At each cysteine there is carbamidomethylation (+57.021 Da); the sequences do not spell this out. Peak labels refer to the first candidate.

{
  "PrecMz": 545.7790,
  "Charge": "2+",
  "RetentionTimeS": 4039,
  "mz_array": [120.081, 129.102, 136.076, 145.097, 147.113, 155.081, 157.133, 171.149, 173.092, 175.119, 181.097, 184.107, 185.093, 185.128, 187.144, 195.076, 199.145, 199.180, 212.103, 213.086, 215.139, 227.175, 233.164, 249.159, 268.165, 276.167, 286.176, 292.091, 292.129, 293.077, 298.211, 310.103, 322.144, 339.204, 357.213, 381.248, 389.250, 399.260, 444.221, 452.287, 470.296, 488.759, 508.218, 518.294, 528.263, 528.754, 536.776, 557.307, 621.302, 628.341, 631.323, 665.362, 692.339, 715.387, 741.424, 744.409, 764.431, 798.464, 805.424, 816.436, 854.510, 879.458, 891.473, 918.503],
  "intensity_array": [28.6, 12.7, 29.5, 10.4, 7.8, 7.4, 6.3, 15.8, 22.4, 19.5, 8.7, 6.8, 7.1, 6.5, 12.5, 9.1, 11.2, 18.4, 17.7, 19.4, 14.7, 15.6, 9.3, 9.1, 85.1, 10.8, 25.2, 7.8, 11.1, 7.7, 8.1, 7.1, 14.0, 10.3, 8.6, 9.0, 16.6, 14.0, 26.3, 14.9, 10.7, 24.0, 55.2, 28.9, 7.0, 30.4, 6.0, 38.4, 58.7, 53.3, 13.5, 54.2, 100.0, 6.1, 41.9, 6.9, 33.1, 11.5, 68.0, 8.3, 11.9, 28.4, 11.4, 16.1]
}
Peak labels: 175.12 -> y(1) +R, 276.17 -> y(2) +T, 389.25 -> y(3) +L, 518.29 -> y(4) +E, 665.36 -> y(5) +F, 764.43 -> y(6) +V, 879.46 -> y(7) +D, 488.76 -> y(8)++ +P, 212.10 -> b(2) +NP, 195.08 -> b(2)-NH3, 310.10 -> b(3)-NH3, 184.11 -> a(2), 536.78 -> prec-H2O++, 120.08 -> Imm-F
Peptide call: NPDVFELTR
Probability: 99%
Next best: -
Mods: none | Molecular formula: C48H75N13O16 | Monoisotopic mass: 1089.5455 Da | Share of listed intensity explained: 22% | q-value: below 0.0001 | Precursor neutral mass: 1089.543 Da | Order not fixed by the main ion series: none
Probably mixed in: ATILALGEM[Oxidation]R [z=2] - 173.09 -> b(2), 286.18 -> b(3), 399.26 -> b(4), 470.30 -> b(5), 508.22 -> y(4), 621.30 -> y(5), 692.34 -> y(6), 805.42 -> y(7), 918.50 -> y(8)

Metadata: Digestion was done with trypsin. MS/MS on Orbitrap Exploris 480, fragmentation by HCD.